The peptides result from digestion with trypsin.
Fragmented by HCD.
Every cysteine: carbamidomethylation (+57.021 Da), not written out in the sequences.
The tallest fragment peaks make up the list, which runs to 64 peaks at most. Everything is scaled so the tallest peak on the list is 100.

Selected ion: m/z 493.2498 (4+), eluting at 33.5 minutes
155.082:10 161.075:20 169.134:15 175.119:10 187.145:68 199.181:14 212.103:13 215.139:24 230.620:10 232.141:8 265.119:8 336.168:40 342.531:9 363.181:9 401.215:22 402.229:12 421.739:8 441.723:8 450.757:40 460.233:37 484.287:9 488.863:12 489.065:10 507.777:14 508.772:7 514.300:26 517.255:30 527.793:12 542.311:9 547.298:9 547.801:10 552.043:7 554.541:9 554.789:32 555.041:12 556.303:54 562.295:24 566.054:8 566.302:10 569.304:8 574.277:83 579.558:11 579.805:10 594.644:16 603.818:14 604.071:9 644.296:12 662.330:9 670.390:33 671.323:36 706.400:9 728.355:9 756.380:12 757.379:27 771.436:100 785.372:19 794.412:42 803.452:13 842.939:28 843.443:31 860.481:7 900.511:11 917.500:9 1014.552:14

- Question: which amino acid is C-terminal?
  Arginine, R.

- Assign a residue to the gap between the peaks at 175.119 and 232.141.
  Subtraction gives 57.022, which matches the residue mass of glycine (G) (57.021).

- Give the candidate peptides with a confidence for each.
  GMPPPLR[+14.0157]GGPGGPGGPGGPMGR
Assignment confidence: firm, 99%

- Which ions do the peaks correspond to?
  161.075: a2
175.119: y1
212.103: int GGP
230.620: y4++
232.141: y2
336.168: y7++
363.181: y3
460.233: y4
517.255: y5
562.295: y19+++
574.277: y6
594.644: y20+++
671.323: y7
728.355: y8
785.372: y9
794.412: y18++
842.939: y19++
843.443: y19++ 13C